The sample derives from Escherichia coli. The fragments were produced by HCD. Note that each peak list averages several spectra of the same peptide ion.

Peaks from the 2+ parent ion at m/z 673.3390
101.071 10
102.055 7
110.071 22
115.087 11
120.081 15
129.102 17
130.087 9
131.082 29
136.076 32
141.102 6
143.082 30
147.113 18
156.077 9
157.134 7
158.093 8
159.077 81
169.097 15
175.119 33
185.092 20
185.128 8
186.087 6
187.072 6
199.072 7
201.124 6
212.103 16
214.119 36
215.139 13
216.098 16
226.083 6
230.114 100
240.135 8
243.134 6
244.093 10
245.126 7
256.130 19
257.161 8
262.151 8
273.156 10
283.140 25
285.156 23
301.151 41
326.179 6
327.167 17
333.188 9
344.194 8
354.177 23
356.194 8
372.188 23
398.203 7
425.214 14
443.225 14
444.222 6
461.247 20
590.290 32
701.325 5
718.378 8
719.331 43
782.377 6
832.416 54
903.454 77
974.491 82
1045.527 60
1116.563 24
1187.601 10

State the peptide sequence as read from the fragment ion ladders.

The precursor is at m/z 673.3390, its charge is 2+, and its neutral mass is 1344.663 Da.

Beginning at water plus a proton (19.018), read the y ions from the C-terminus:
y1 175.119: +156.101 = R
y2 262.151: +87.032 = S
y3 333.188: +71.037 = A
y4 461.247: +128.059 = Q
y5 590.290: +129.043 = E
y6 719.331: +129.041 = E
y7 832.416: +113.085 = L/I
y8 903.454: +71.038 = A
y9 974.491: +71.037 = A
y10 1045.527: +71.036 = A
y11 1116.563: +71.036 = A
y12 1187.601: +71.038 = A
Gap between the last y ion and the whole peptide (MH+): 158.07 = a gap that may be A + S, or G + T (this step gives no order)

The b series is read from the N-terminus and starts from a proton (1.007):
b2 159.077: +158.070 = a gap that may be A + S, or G + T (this step gives no order)
b3 230.114: +71.037 = A
b4 301.151: +71.037 = A
b5 372.188: +71.037 = A
b6 443.225: +71.037 = A

What the steps support is {158.070}AAAAALEEQASR; they leave the rest open. L = Leu or Ile.

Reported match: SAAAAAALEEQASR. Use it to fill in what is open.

SA accounts for the 158.070 gap (calc. 158.069).
The whole peptide comes to 1344.663 Da, against 1344.663 measured.

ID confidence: 99%
Fragment annotation:
ion	m/z
b3	230.114
y9	974.491
b2	159.077
y8	903.454
y10	1045.527
y7	832.416
y6	719.331
b4	301.151
AAA internal	214.119
y1	175.119
y5	590.290
AA internal	143.082
a2	131.082
b4-H2O	283.140
y11	1116.563
b5	372.188
b5-H2O	354.177
AAAA internal	285.156
y4	461.247
b3-H2O	212.103
b6	443.225
b6-H2O	425.214
LE-CO internal	215.139
AA-CO internal	115.087
y12	1187.601
immonium Q	101.071
a4	273.156
y3	333.188
a5	344.194
y1-NH3	158.093
AL internal	185.128
y2	262.151
immonium E	102.055
y2-NH3	245.126
AL-CO internal	157.134
y4-NH3	444.222
LE internal	243.134
y6-H2O	701.325